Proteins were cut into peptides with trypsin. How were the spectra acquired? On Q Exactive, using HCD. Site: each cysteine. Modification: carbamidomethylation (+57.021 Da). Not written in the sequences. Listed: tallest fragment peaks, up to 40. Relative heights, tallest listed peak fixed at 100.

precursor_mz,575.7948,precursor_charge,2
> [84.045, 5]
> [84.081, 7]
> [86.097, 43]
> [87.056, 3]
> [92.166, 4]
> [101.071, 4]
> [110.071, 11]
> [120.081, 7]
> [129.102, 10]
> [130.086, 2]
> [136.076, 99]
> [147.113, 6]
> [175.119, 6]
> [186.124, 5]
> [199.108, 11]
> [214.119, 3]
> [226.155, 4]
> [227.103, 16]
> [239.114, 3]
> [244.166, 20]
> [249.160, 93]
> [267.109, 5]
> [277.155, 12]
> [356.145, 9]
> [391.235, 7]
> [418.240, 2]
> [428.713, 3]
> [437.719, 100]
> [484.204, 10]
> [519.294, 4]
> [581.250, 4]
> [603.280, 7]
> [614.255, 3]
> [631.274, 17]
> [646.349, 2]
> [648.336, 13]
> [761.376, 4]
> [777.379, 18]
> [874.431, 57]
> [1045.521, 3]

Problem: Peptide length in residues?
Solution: The peptide has 9 residues.

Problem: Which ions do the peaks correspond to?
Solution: 84.045 -> imm. E-H2O, 84.081 -> imm. K-NH3, 86.097 -> imm. L/I, 101.071 -> imm. Q, 120.081 -> imm. F, 129.102 -> y1-H2O, 130.086 -> y1-NH3, 136.076 -> imm. Y, 147.113 -> y1, 199.108 -> int. PE-CO, 226.155 -> y2-H2O, 227.103 -> int. PE, 244.166 -> y2, 249.160 -> a2, 277.155 -> b2, 356.145 -> int. PEE, 391.235 -> y3, 428.713 -> y7-H2O^2, 437.719 -> y7^2, 484.204 -> int. PEEQ, 519.294 -> y4, 631.274 -> int. PEEQF, 648.336 -> y5, 777.379 -> y6, 874.431 -> y7

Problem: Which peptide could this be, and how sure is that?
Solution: YLPEEQFPK, probability 99%

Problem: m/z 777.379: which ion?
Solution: The signal at m/z 777.379 is annotated y6: the last 6 residues (EEQFPK), charge 1+.

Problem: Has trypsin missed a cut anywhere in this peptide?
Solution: No missed sites.

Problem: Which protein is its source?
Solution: Sodium/potassium-transporting ATPase subunit alpha-3 (Atp1a3, Q6PIC6), residues 549 to 557.